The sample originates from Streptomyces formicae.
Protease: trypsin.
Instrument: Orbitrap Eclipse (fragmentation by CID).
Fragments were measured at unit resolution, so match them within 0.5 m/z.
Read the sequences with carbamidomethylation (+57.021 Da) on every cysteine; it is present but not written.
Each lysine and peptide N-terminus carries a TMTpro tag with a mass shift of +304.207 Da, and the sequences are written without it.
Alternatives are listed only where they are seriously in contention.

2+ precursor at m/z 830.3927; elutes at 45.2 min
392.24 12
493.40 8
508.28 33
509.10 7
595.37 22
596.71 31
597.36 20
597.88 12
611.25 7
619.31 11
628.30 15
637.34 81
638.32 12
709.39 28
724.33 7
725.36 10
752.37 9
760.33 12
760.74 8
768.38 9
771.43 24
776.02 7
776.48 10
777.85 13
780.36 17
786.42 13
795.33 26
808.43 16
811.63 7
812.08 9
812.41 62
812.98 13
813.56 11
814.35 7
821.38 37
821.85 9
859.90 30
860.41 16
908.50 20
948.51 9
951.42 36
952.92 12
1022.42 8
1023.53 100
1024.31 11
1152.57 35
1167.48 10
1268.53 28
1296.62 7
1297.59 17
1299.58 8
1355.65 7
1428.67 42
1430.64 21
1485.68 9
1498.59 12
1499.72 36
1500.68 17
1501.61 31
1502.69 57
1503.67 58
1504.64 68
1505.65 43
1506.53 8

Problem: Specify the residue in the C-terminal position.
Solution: R (arginine).

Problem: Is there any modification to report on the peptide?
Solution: Nope.

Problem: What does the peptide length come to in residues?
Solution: Residues: 12.

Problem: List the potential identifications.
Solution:
#1 STSEAQDEFEGR - secure, 99%

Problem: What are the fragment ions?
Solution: y4 at 508.28, y5 at 637.34, y6 at 752.37, y8 at 951.42, y10 at 1167.48, y11 at 1268.53, b1 at 392.24, b2 at 493.40, b4 at 709.39, b5 at 780.36, b6 at 908.50, b7 at 1023.53, b8 at 1152.57, b9 at 1299.58, b10 at 1428.67, b11 at 1485.68, y5-H2O at 619.31, p-H2O^2+ at 821.38, y4 13C at 509.10, y5 13C at 638.32

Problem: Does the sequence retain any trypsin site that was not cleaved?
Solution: Missed cleavages: none.

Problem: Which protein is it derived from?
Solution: Catalase-peroxidase (katG, A0A291Q0V3), residues 668 to 679.

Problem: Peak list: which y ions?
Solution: y4, y5, y6, y8, y10 and y11.